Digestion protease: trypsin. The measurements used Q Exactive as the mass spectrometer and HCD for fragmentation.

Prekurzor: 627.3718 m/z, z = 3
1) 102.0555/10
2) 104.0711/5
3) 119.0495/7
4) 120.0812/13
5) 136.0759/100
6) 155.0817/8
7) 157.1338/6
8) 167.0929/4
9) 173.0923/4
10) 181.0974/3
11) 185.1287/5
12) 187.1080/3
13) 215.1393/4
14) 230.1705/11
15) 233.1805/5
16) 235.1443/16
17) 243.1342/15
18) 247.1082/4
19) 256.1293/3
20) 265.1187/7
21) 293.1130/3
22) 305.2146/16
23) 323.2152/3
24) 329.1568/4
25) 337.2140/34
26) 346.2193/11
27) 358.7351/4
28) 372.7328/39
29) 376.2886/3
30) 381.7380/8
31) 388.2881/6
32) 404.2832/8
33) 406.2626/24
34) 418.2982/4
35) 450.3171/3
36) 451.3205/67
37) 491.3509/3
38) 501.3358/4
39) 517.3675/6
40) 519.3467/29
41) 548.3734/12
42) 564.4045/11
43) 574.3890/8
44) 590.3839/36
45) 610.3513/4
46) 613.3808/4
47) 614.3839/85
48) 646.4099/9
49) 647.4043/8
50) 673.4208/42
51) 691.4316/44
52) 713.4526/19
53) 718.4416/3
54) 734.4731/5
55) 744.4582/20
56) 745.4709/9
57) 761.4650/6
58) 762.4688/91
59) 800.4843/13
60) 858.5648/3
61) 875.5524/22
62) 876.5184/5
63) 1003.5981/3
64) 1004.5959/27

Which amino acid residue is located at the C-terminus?
Lysine (K)

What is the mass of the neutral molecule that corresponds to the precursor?
1879.094 Da; that is (m/z − 1.00728) times 3.

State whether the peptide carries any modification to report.
Yes, namely a TMTpro tag on the N-terminus and a TMTpro tag on K11.

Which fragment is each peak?
102.0555: immonium E; 136.0759: immonium Y; 155.0817: int. AT-H2O; 157.1338: int. IA-CO; 173.0923: int. AT; 185.1287: int. IA; 215.1393: int. LE-CO; 243.1342: int. LE; 265.1187: int. EY-CO; 293.1130: int. EY; 305.2146: tag ion; 406.2626: b1+; 451.3205: y1+; 491.3509: a2+; 501.3358: b2-H2O+; 519.3467: b2+; 590.3839: b3+; 614.3839: y2+; 673.4208: b4-H2O+; 691.4316: b4+; 713.4526: y3+; 734.4731: a5+; 744.4582: b5-H2O+; 762.4688: b5+; 875.5524: b6+; 876.5184: y4+; 1004.5959: b7+

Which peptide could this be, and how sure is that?
(tmtpro)-TIATALEYVYK(tmtpro)
Match confidence: 99%

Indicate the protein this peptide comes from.
Biogenesis of lysosome-related organelles complex 1 subunit 1 (BLOC1S1, P78537), residues 135 to 145.

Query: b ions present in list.
b1, b2, b3, b4, b5, b6 and b7.

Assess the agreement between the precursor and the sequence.
theoretical_mz=627.3723; error=-0.9 ppm.

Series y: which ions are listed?
y1, y2, y3 and y4.